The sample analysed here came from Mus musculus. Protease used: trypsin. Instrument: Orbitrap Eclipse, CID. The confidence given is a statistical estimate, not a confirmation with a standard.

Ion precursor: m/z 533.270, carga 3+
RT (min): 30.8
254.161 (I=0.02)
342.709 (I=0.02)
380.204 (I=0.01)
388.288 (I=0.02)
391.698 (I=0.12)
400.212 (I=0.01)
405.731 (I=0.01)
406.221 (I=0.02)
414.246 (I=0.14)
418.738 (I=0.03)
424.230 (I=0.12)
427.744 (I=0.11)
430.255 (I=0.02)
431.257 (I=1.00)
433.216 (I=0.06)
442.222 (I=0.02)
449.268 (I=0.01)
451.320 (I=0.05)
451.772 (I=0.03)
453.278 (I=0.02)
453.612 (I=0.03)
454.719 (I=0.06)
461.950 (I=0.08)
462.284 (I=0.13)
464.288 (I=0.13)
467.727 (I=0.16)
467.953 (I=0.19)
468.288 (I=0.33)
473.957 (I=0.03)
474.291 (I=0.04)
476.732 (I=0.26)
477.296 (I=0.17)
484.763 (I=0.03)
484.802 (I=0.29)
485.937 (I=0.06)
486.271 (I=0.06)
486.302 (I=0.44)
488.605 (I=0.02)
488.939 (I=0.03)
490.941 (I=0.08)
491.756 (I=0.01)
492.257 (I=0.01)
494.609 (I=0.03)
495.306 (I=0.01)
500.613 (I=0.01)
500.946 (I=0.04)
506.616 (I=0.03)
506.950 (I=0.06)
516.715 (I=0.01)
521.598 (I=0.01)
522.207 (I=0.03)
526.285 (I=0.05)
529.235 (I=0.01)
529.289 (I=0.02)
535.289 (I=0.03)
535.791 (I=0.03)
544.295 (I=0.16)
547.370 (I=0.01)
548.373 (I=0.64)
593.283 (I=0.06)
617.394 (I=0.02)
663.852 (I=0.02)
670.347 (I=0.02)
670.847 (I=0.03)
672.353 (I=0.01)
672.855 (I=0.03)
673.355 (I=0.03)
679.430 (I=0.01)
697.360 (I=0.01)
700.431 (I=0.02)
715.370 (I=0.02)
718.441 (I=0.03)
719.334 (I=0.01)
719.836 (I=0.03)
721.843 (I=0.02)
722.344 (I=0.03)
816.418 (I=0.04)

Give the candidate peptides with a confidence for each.
[TMTpro]-GS[Phospho]PRTS[Phospho]PK[TMTpro]
Confidence: probable

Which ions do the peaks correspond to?
int PR (254.161), b4-H3PO4^2 (342.709), b4^2 (391.698), b2-H3PO4 (431.257), b5-H2O^2 (433.216), b5^2 (442.222), y1 (451.320), b6-H3PO4^2 (476.732), y6-H3PO4^2 (486.302), prec-H3PO4^3 (500.613), b6-H2O^2 (516.715), int S[Phospho]PRT (522.207), y6-H2O^2 (526.285), b2 (529.235), y6^2 (535.289), y6^2 isotope (535.791), y2 (548.373), y3-H3PO4 (617.394), y3-H2O (697.360), y3 (715.370), y4-H3PO4 (718.441), y4 (816.418)

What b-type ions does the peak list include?
b2, b4 and b5.